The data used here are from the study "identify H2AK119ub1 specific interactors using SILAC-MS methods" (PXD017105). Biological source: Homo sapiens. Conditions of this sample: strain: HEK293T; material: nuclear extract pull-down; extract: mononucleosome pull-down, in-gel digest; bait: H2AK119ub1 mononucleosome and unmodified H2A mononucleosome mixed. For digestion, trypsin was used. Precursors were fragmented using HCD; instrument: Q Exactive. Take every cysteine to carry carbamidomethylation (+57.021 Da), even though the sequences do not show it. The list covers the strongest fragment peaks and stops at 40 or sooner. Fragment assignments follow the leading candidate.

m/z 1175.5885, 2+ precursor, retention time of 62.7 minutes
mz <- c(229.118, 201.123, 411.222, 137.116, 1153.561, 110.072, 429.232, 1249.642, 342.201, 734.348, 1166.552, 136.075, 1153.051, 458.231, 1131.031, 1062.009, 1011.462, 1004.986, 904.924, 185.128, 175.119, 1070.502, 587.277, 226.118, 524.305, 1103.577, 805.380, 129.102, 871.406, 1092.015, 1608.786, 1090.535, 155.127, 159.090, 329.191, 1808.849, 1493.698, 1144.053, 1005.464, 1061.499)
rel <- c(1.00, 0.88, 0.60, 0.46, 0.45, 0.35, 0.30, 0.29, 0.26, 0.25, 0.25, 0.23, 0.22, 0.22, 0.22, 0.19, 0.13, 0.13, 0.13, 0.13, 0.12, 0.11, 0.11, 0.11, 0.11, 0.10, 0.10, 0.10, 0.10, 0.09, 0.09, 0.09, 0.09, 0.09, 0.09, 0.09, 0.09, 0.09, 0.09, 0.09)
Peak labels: 155.127 y1 +K(+8) | 329.191 y3 +SS | 458.231 y4 +E | 587.277 y5 +E | 734.348 y6 +F | 871.406 y7 +H | 1249.642 y10 +LR(+10)V | 1608.786 y13 +DED | 1808.849 y15 +AE | 904.924 y15++ | 1004.986 y17++ +SI | 229.118 b2 +DI | 342.201 b3 +I | 429.232 b4 +S | 137.116 y1-H2O | 411.222 b4-H2O | 524.305 b5-H2O | 201.123 a2 | 1166.552 precursor-H2O++ | 185.128 internal-IA | 110.072 H immonium
Plausible peptides:
1. DIISIAEDEDLR(+10)VHFEESSK(+8) (90%)
Mods: a heavy SILAC label on R12 and a heavy SILAC label on K20
Mass error: +7.2 ppm
Matched intensity: 68%
Cleavages seen: 12 of 19
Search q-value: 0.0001
Protein: X-ray repair cross-complementing protein 6 (XRCC6, P12956)
Residues: 219-238
Organism: Homo sapiens